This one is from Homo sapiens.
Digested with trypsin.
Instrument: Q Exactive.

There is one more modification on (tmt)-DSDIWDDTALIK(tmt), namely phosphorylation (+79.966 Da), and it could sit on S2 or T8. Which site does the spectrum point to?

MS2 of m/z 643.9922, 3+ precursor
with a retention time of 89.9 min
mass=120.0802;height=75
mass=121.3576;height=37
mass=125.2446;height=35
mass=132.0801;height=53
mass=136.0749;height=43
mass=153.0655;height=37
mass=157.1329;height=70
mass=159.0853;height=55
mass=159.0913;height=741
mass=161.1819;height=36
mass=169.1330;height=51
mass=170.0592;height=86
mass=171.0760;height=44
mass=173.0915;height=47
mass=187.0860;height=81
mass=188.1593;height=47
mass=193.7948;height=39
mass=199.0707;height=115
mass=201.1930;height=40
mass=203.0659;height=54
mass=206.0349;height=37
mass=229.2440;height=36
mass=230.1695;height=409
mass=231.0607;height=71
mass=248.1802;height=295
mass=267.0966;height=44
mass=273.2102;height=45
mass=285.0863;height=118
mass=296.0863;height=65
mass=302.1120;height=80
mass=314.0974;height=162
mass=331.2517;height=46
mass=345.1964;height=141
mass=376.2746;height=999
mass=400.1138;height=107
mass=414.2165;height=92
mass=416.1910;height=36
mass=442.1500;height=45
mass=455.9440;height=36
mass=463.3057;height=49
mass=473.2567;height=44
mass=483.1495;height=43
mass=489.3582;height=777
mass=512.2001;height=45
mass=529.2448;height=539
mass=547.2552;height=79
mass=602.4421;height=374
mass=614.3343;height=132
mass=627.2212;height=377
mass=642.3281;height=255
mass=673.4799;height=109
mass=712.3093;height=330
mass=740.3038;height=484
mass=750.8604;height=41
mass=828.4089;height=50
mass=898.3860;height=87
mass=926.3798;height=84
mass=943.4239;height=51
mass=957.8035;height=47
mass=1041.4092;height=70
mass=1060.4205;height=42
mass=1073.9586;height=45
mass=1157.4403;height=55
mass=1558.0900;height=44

The modification must be on S2, not on T8, to fit b3 at 627.2212, b4 at 740.3038 and b5 at 926.3798. Position of the modification: S2. Written out: (tmt)-DS(ph)DIWDDTALIK(tmt).

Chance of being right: 99%
Peak assignments: y1 at 376.27, y2 at 489.36, y3 at 602.44, y4 at 673.48, b1 at 345.20, b3 at 627.22, b4 at 740.30, b5 at 926.38, b6 at 1041.41, b2-H3PO4 at 414.22, b3-H3PO4 at 529.24, b4-H3PO4 at 642.33, b5-H3PO4 at 828.41, a4 at 712.31, a5 at 898.39, internal-TA at 173.09, internal-DD-CO at 203.07, internal-DD at 231.06, internal-WD at 302.11, Imm-W at 159.09, whole tag at 230.17